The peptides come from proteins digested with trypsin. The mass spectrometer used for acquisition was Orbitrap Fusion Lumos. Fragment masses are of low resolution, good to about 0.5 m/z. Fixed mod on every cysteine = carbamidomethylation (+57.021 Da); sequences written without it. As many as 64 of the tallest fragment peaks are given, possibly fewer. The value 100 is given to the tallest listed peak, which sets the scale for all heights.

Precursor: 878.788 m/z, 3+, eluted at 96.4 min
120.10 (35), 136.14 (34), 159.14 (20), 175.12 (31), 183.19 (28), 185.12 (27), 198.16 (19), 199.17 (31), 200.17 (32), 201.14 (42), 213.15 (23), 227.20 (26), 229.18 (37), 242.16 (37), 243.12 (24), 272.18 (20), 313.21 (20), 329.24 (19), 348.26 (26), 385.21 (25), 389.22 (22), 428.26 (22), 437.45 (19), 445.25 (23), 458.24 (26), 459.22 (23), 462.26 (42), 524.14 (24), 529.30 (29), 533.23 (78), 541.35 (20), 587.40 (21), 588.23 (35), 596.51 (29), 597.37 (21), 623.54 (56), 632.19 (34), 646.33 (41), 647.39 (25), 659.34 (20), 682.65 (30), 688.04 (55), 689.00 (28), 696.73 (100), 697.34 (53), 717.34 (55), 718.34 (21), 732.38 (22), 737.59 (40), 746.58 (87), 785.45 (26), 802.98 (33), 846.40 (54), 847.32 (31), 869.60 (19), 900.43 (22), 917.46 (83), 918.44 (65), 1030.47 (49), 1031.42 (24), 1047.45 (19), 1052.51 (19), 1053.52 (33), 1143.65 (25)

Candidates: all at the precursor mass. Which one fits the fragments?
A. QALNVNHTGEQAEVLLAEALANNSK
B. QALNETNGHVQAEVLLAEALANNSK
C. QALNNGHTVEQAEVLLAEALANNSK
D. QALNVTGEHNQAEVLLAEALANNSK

C, i.e. QALNNGHTVEQAEVLLAEALANNSK.

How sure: 99%
Fragment ions: {"200.17": "b(2)", "313.21": "b(3)", "348.26": "y(3)", "445.25": "y(4)-NH3", "462.26": "y(4)", "533.23": "y(5)", "541.35": "b(5)", "632.19": "b(12)(2+)", "646.33": "y(6)", "696.73": "b(13)(2+)", "717.34": "y(7)", "746.58": "b(14)(2+)", "802.98": "b(15)(2+)", "846.40": "y(8)", "847.32": "y(8) M+1", "900.43": "y(9)-NH3 or y(17)(2+)", "917.46": "y(9)", "1030.47": "y(10)", "1031.42": "y(10) M+1", "1047.45": "b(10)-NH3 or y(20)(2+)", "1143.65": "y(11)"}